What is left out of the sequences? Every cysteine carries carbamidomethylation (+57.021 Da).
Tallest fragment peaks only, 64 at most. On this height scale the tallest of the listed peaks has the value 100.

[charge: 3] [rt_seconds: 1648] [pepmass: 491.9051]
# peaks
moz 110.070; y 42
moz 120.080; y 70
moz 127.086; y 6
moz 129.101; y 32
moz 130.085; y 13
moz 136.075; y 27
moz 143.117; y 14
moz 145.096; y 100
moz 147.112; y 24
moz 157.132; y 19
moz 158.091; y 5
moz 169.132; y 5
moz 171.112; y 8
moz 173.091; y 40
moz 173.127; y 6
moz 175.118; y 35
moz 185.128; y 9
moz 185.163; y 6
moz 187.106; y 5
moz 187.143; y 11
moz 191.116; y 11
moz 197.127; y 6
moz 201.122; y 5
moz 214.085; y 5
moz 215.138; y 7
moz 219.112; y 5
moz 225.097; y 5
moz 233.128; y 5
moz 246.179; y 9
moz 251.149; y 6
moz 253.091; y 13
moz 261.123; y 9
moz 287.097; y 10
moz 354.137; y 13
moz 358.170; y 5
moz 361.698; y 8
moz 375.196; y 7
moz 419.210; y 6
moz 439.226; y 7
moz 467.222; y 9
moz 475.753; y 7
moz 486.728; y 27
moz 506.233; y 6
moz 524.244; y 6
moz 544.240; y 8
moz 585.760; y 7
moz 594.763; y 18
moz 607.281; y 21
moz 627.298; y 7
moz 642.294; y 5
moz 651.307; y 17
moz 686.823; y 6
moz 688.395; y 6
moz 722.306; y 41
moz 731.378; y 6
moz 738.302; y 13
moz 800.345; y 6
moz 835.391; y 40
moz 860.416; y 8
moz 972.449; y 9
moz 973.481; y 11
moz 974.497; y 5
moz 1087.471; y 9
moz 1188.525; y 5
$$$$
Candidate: TALTDHLDTMAER [99%]
Modifications: none | Formula: C60H100N18O23S | Theoretical neutral mass: 1472.6929 Da | Error: +0.4 ppm | Matched intensity: 60% | Backbone bonds with an ion: 11 of 12 | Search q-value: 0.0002 | Neutral mass: 1472.693 Da | Residues the ladder does not order: A11-E12
Ion assignments:
110.070,immonium H
145.096,a2
157.132,internal AL-CO
158.091,y1-NH3
173.091,b2
175.118,y1
185.128,internal AL
187.143,internal LT-CO
197.127,internal LT-H2O
215.138,internal LT
225.097,internal DH-CO
251.149,internal HL
253.091,internal DH
354.137,internal TDH
358.170,y3-NH3
375.196,y3
467.222,internal LTDH
486.728,y8(2+)
506.233,y4
544.240,y9(2+)
585.760,y10-H2O(2+)
594.763,y10(2+)
607.281,y5
642.294,y11-H2O(2+)
651.307,y11(2+)
686.823,y12(2+)
722.306,y6
835.391,y7
972.449,y8
1087.471,y9
1188.525,y10

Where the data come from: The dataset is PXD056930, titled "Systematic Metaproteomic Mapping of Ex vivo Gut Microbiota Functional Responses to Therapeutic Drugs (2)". Conditions of this sample: organism: human gut metagenome; material: feces (ex vivo cultured gut microbiota). Proteins were subjected to digestion with trypsin. The fragmentation method was HCD, and the measurements were made on Orbitrap Exploris 480.